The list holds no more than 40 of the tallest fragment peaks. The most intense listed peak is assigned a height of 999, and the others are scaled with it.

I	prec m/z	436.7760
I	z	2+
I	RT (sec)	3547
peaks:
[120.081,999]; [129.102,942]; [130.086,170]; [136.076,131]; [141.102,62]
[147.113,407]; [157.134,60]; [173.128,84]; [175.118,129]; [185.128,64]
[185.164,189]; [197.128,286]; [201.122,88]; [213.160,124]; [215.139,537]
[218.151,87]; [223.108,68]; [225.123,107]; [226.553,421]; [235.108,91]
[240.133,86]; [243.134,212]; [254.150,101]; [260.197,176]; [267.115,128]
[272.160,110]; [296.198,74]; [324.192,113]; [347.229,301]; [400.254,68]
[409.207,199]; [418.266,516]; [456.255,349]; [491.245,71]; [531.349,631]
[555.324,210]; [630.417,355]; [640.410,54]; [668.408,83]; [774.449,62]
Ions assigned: 129.102 y1-H2O; 130.086 y1-NH3; 147.113 y1; 157.134 internal LA-CO; 185.128 internal LA; 185.164 internal LV-CO; 201.122 y4-NH3++; 213.160 internal LV; 215.139 a2; 225.123 b2-H2O; 243.134 b2; 254.150 internal LAS-H2O; 260.197 y2; 272.160 internal LAS; 324.192 b3-H2O; 347.229 y3; 400.254 y4-H2O; 418.266 y4; 531.349 y5; 630.417 y6
What it could be:
  ELVLASLK (near certain)
PTMs: none; Monoisotopic mass: 871.5379 Da; Matched intensity: 59%; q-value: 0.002; Measured neutral mass: 871.537 Da; Order taken from the database: E1-L2

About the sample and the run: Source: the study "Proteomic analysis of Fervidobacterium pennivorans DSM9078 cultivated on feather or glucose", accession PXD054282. In terms of species, the sample is from Fervidobacterium pennivorans DSM 9078. Sample details: strain: DSM 9078; genome: CP003260. Proteins were proteolysed with trypsin. Instrument = Orbitrap Exploris 480.